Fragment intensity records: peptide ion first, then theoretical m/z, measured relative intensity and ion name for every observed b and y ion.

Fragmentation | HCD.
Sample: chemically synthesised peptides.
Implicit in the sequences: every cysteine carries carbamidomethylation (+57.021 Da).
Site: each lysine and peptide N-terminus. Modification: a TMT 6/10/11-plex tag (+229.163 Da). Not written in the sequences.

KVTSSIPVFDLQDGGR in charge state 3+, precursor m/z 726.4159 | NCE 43
MZ=289.162|INT=1.000 [y3]
MZ=481.308|INT=0.740 [b5++]
MZ=645.331|INT=0.490 [y6]
MZ=437.792|INT=0.460 [b4++]
MZ=1103.548|INT=0.260 [y10]
MZ=394.276|INT=0.250 [b3++]
MZ=907.427|INT=0.210 [y8]
MZ=537.850|INT=0.200 [b6++]
MZ=175.119|INT=0.190 [y1]
MZ=961.608|INT=0.180 [b5]
MZ=404.189|INT=0.160 [y4]
MZ=587.428|INT=0.160 [b1]
MZ=294.218|INT=0.110 [b1++]
MZ=343.752|INT=0.100 [b2++]
MZ=760.358|INT=0.100 [y7]
MZ=874.576|INT=0.090 [b4]
MZ=1006.495|INT=0.080 [y9]
MZ=532.247|INT=0.070 [y5]
MZ=686.497|INT=0.070 [b2]
MZ=787.544|INT=0.050 [b3]
MZ=1074.692|INT=0.040 [b6]
MZ=232.140|INT=0.030 [y2]
MZ=635.910|INT=0.030 [b8++]
MZ=766.958|INT=0.010 [b10++]
MZ=1390.696|INT=0.010 [y13]

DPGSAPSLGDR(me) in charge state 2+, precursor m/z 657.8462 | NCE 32
MZ=657.341|INT=1.000 [b5]
MZ=970.495|INT=0.950 [y10]
MZ=345.197|INT=0.740 [b1]
MZ=189.135|INT=0.340 [y1]
MZ=1126.558|INT=0.210 [b10]
MZ=658.352|INT=0.180 [y6]
MZ=586.303|INT=0.050 [b4]
MZ=841.425|INT=0.050 [b7]
MZ=954.509|INT=0.040 [b8]
MZ=485.751|INT=0.030 [y10++]
MZ=873.442|INT=0.030 [y9]
MZ=442.250|INT=0.020 [b2]
MZ=499.271|INT=0.020 [b3]
MZ=729.389|INT=0.020 [y7]
MZ=816.421|INT=0.020 [y8]
MZ=304.162|INT=0.010 [y2]
MZ=361.183|INT=0.010 [y3]
MZ=474.267|INT=0.010 [y4]
MZ=754.393|INT=0.010 [b6]
MZ=1011.531|INT=0.010 [b9]

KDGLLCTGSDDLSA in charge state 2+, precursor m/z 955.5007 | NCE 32
MZ=810.919|INT=1.000 [b11++]
MZ=753.405|INT=0.240 [b10++]
MZ=702.455|INT=0.160 [b2]
MZ=867.461|INT=0.160 [b12++]
MZ=872.561|INT=0.080 [b4]
MZ=910.977|INT=0.080 [b13++]
MZ=985.645|INT=0.080 [b5]
MZ=587.428|INT=0.060 [b1]
MZ=623.865|INT=0.060 [b7++]
MZ=695.892|INT=0.060 [b9++]
MZ=652.376|INT=0.050 [b8++]
MZ=177.087|INT=0.030 [y2]
MZ=759.477|INT=0.030 [b3]
MZ=1145.675|INT=0.030 [b6]
MZ=1246.723|INT=0.020 [b7]
MZ=1620.830|INT=0.020 [b11]
MZ=1303.744|INT=0.010 [b8]